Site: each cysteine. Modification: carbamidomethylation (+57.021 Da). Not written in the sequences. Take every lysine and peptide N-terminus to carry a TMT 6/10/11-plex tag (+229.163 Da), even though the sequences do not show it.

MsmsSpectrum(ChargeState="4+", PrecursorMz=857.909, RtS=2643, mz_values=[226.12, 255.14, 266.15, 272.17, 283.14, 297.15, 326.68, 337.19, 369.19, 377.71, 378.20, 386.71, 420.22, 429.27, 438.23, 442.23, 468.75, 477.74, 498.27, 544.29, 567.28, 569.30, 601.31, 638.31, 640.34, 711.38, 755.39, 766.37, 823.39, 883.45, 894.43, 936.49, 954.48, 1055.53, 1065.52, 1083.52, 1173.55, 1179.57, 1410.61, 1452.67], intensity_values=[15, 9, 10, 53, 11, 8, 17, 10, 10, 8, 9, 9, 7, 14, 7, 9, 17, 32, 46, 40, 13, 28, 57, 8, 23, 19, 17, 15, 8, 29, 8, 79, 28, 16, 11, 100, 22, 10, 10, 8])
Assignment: AQDGPGQAEPPAATEAQGAGSENEPQAAAPEPR (prob. 99%)
Calculated monoisotopic mass: 3427.6079 Da; Bond coverage: 17 of 32; From protein: Na(+)/H(+) exchange regulatory cofactor NHE-RF (SLC9A3R1, A0ABI8AF27); Protein positions: 113-145; Organism: Felis catus
Annotation: 226.12 [internal PQ]; 255.14 [y(2)-NH3]; 266.15 [internal PPA]; 272.17 [y(2)]; 283.14 [internal PGQ]; 297.15 [internal PQA]; 337.19 [internal PPAA]; 420.22 [y(8)(2+)]; 429.27 [b(2)]; 438.23 [internal PPAAT]; 468.75 [y(9)(2+)]; 498.27 [y(4)]; 544.29 [b(3)]; 567.28 [internal PPAATE]; 569.30 [y(5)]; 601.31 [b(4)]; 640.34 [y(6)]; 711.38 [y(7)]; 755.39 [b(6)]; 883.45 [b(7)]; 936.49 [y(9)]; 954.48 [b(8)]; 1055.53 [a(9)]; 1065.52 [y(10)]; 1083.52 [b(9)]; 1173.55 [y(24)(2+)]; 1179.57 [y(11)]; 1452.67 [y(14)]

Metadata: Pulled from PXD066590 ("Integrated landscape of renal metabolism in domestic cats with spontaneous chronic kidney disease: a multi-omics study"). The sample comes from Felis catus. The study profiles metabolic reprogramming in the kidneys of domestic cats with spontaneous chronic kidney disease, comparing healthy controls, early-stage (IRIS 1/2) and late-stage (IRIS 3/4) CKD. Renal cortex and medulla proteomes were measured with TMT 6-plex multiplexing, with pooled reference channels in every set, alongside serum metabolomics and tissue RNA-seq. Recorded for this sample: material: kidney cortex. Protease: trypsin. What were the spectra measured on? Orbitrap Fusion Lumos.